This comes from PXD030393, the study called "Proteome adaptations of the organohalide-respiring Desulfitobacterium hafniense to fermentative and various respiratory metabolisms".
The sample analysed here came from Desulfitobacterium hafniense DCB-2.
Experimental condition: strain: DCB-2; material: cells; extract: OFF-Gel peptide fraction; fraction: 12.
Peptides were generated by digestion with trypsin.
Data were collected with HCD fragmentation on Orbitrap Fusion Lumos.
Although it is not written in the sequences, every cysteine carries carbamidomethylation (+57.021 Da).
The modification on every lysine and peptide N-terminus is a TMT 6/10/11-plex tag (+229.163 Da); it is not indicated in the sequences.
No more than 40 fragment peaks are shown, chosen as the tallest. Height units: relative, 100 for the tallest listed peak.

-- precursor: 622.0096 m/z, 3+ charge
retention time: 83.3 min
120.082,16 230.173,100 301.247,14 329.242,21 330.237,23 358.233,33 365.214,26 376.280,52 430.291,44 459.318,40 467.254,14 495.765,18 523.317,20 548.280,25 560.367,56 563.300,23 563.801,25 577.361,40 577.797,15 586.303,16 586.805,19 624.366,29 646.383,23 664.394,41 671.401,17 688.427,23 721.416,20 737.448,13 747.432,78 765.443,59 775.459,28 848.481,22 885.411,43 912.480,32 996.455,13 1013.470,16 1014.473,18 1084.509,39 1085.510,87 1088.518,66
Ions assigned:
y1 +K	376.28
y2 +M(ox)	523.32
y3 +T	624.37
b1 +V	329.24
b2 +T	430.29
b3 +F	577.36
b4 +S	664.39
b5 +T	765.44
b6 +M(ox)	912.48
y2-CH4SO	459.32
y3-CH4SO	560.37
y4-CH4SO	688.43
y5-CH4SO	775.46
b4-H2O	646.38
b5-H2O	747.43
b6-CH4SO	848.48
a1	301.25
a5	737.45
imm. F	120.08
cleaved tag	230.17
Best candidate: VTFSTM(ox)LSQTM(ox)K (prob. 0.99)
Mods: oxidation on M6 and oxidation on M11
Monoisotopic mass: 1862.9888 Da
Matched intensity: 57%
Bond coverage: 9 of 11
Protein: Flagellar hook protein FlgE (Dhaf_4124, B8FTP1)
Residues: 39-50
Taxon: Desulfitobacterium hafniense
Observed mass: 1863.007 Da